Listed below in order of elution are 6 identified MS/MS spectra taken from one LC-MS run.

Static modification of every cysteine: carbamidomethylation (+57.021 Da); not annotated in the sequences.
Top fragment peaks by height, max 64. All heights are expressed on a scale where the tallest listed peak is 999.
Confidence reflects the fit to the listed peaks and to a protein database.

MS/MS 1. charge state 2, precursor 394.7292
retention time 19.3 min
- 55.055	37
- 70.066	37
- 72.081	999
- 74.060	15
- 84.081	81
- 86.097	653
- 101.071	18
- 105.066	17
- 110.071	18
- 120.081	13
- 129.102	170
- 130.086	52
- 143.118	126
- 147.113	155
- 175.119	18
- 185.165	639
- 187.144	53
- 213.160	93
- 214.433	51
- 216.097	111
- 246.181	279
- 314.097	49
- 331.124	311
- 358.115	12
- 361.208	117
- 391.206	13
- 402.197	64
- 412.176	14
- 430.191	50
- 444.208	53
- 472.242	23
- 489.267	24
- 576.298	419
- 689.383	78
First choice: VLSQDVK
Probability correct: 0.99
Calculated mass: 787.4440 Da
Mass error: -0.2 ppm
Backbone bonds with an ion: 6 of 6
Taxon: Dreissena polymorpha
Marked peaks: 72.08 immonium V, 86.10 immonium L/I, 185.17 a2, 576.30 y5, 331.12 int SQD, 246.18 y2, 129.10 y1-H2O, 147.11 y1, 361.21 y3, 216.10 int SQ, 213.16 b2, 84.08 immonium K-NH3, 689.38 y6, 444.21 int LSQD, 130.09 y1-NH3, 430.19 int SQDV, 489.27 y4, 472.24 y4-NH3, 101.07 immonium Q

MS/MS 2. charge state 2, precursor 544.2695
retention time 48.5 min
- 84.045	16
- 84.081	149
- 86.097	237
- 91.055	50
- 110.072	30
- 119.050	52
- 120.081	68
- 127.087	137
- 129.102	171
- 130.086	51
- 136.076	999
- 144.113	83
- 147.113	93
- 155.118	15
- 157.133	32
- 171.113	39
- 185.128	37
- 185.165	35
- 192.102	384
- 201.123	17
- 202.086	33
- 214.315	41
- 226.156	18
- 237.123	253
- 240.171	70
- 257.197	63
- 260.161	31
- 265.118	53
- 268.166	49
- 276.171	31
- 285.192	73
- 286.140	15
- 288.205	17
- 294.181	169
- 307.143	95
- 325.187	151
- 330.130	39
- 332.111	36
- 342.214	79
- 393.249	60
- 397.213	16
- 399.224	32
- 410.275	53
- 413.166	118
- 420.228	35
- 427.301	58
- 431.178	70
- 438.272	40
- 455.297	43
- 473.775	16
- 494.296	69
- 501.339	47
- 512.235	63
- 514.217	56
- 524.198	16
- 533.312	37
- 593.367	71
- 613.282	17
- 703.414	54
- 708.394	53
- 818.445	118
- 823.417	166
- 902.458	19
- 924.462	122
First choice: YTDDVTVFK
Probability correct: 0.99
Calculated mass: 1086.5233 Da
Mass error: +1.0 ppm
Backbone bonds with an ion: 8 of 8
Taxon: Dreissena polymorpha
Marked peaks: 136.08 immonium Y, 237.12 a2, 129.10 y1-H2O, 294.18 y2, 823.42 y7, 84.08 immonium K-NH3, 924.46 y8, 147.11 y1, 593.37 y5, 431.18 int TDDV, 494.30 y4, 120.08 immonium F, 393.25 y3, 265.12 b2, 708.39 y6, 130.09 y1-NH3, 330.13 int DDV, 332.11 int TDD, 276.17 y2-H2O, 201.12 int VT

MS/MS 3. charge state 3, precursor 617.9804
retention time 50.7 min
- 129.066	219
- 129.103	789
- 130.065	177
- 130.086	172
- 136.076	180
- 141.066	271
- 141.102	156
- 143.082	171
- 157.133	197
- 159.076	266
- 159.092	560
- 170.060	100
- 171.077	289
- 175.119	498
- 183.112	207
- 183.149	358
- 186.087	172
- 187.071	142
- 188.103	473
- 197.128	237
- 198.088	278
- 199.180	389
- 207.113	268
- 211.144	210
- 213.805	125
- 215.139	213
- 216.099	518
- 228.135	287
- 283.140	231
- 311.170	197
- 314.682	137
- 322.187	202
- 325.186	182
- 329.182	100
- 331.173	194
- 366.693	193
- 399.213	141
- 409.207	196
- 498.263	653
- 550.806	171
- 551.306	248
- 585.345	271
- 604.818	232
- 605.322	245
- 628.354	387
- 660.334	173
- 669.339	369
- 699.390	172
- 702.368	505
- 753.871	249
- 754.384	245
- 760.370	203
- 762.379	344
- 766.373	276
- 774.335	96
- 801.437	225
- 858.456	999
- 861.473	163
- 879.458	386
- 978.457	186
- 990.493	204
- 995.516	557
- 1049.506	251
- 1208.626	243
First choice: NTLWEGGVHGVGFVHSR
Probability correct: 0.99
Calculated mass: 1850.9176 Da
Mass error: +0.9 ppm
Backbone bonds with an ion: 10 of 16
Taxon: Dreissena polymorpha
Marked peaks: 858.46 y8, 498.26 y9^2+, 159.09 immonium W, 995.52 y9, 216.10 b2, 702.37 y6, 175.12 y1, 188.10 a2, 669.34 y13^2+, 762.38 y14^2+, 198.09 b2-H2O, 159.08 int EG-CO, 753.87 y14-NH3^2+, 605.32 y12^2+ 13C, 1208.63 y12, 197.13 int TL-H2O, 604.82 y12^2+, 801.44 y7, 215.14 int TL, 311.17 b3-H2O, 660.33 y13-H2O^2+, 187.07 int EG, 399.21 y3, 329.18 b3

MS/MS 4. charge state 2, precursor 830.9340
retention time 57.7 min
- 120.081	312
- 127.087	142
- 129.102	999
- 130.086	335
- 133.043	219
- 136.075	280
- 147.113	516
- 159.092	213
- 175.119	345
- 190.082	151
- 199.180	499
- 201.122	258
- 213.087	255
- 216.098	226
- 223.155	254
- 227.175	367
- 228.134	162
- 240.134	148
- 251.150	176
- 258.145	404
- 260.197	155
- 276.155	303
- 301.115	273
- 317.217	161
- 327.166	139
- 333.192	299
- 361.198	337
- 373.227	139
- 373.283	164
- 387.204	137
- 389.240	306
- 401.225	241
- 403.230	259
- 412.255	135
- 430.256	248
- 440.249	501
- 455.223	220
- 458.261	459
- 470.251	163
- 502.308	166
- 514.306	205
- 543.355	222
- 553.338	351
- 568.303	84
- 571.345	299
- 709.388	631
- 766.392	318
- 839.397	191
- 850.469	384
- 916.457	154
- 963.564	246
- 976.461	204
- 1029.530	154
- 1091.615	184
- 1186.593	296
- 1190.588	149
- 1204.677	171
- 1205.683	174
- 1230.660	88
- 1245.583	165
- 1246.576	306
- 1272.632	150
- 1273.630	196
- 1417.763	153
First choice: GGEPDGGKISNFLLEK
Probability correct: 0.90
Calculated mass: 1659.8468 Da
Mass error: +4.0 ppm
Backbone bonds with an ion: 7 of 15
Taxon: Dreissena polymorpha
Marked peaks: 129.10 y1-H2O, 709.39 y13^2+, 147.11 y1, 258.15 y2-H2O, 850.47 y7, 130.09 y1-NH3, 120.08 immonium F, 389.24 y3, 276.16 y2, 963.56 y8, 216.10 a3, 455.22 int PDGGK, 1273.63 b13 13C, 1205.68 y11, 1417.76 y13, 1272.63 b13

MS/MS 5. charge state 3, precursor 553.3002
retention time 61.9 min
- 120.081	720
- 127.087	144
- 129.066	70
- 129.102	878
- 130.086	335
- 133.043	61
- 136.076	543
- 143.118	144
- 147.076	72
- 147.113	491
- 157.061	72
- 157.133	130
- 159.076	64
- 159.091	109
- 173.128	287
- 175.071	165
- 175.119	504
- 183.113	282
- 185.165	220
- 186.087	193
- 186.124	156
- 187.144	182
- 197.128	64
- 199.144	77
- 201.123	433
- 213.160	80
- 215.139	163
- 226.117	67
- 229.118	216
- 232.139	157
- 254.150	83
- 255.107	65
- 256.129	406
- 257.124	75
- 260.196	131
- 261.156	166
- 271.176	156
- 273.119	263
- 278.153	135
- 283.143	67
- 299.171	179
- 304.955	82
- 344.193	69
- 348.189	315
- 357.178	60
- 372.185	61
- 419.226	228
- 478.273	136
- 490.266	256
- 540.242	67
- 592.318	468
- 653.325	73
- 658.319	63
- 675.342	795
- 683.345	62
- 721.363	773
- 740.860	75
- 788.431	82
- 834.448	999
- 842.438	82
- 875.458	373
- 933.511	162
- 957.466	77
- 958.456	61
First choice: ASNVGAGLISLGQAASNK
Probability correct: 0.99
Calculated mass: 1656.8795 Da
Mass error: -0.4 ppm
Backbone bonds with an ion: 11 of 17
Taxon: Dreissena polymorpha
Marked peaks: 129.10 y1-H2O, 675.34 y7, 147.11 y1, 875.46 y9, 130.09 y1-NH3, 348.19 y3, 273.12 b3, 490.27 y5, 419.23 y4, 186.09 int GAG, 299.17 int LGQ, 261.16 y2, 788.43 y8, 257.12 int GQA, 653.33 b8-NH3, 344.19 a4, 540.24 b7-NH3, 255.11 b3-H2O, 159.08 b2, 658.32 y7-NH3, 372.19 b4

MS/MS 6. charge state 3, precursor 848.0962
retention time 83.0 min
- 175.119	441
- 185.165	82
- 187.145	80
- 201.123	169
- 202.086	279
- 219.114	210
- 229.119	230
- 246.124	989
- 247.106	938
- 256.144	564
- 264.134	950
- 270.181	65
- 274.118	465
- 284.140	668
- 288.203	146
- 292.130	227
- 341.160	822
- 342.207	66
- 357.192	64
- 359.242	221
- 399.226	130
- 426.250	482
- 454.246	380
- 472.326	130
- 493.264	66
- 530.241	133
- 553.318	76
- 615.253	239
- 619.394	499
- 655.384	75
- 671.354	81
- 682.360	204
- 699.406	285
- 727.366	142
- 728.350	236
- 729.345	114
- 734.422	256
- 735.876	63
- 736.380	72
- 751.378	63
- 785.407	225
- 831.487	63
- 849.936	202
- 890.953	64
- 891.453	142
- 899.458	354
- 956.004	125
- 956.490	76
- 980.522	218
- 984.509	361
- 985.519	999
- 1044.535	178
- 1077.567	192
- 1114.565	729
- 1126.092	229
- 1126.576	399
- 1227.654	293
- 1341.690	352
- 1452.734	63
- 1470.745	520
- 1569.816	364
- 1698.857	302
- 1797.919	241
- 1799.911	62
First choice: QYPWGIVEVENLEHNDFLALR
Probability correct: 0.99
Calculated mass: 2541.2652 Da
Mass error: +0.6 ppm
Backbone bonds with an ion: 18 of 20
Taxon: Dreissena polymorpha
Marked peaks: 985.52 y8, 264.13 a2, 341.16 int PWG, 1114.57 y9, 284.14 int PW, 256.14 int PW-CO, 1470.75 y12, 619.39 y5, 274.12 b2-H2O, 175.12 y1, 454.25 int PWGI, 1569.82 y13, 984.51 y17^2+, 899.46 y15^2+, 1341.69 y11, 1698.86 y14, 1227.65 y10, 734.42 y6, 1797.92 y15, 615.25 b5-NH3, 728.35 b6-NH3, 229.12 int VE, 1126.09 y19^2+, 292.13 b2, 785.41 y13^2+, 359.24 y3, 682.36 int PWGIVE, 849.94 y14^2+, 1077.57 y18^2+, 201.12 int VE-CO, 288.20 y2, 727.37 b6-H2O, 472.33 y4, 399.23 int GIVE, 956.00 y16^2+, 671.35 y11^2+, 553.32 int PWGIV, 736.38 y12^2+ 13C, 493.26 y8^2+, 342.21 y3-NH3, 270.18 int GIV, 890.95 y15-NH3^2+, 357.19 int WGI, 1452.73 y12-H2O, 735.88 y12^2+

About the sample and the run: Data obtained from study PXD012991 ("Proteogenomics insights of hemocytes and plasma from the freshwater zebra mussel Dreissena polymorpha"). Source organism: Dreissena polymorpha. Digest: trypsin. The data come from Q Exactive.